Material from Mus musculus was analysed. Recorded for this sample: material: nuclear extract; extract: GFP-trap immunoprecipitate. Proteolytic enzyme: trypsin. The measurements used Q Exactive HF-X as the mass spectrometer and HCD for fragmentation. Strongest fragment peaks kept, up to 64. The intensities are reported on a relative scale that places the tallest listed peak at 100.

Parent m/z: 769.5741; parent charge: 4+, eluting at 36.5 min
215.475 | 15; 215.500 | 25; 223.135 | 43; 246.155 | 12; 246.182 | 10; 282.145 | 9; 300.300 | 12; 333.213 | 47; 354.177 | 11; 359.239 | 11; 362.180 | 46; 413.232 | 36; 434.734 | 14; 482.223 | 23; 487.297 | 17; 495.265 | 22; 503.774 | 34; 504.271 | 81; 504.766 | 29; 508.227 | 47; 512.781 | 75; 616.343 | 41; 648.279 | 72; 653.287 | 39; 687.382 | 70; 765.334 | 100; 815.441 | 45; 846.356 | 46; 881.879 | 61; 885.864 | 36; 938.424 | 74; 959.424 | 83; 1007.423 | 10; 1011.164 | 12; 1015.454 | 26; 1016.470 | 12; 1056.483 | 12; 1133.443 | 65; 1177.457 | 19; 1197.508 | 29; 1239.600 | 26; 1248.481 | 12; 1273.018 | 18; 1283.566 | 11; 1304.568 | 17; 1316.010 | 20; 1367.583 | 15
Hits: {"GSREDFYYDDRNHDGWSHDYDNRR": "fairly confident, 90%"}
Formula: C130H175N43O46
Calculated mass: 3074.2676 Da
Precursor error: -0.1 ppm
Backbone bonds with an ion: 5 of 23
Protein match: RNA-binding protein 7 (Rbm7, Q9CQT2)
Precursor neutral mass: 3074.267 Da
Marked peaks: 223.135 y(3)^2+ | 362.180 y(5)^2+ | 648.279 y(15)^3+ | 653.287 y(10)^2+ | 885.864 b(14)^2+ | 1133.443 b(9) | 1248.481 b(10) | 1316.010 b(21)^2+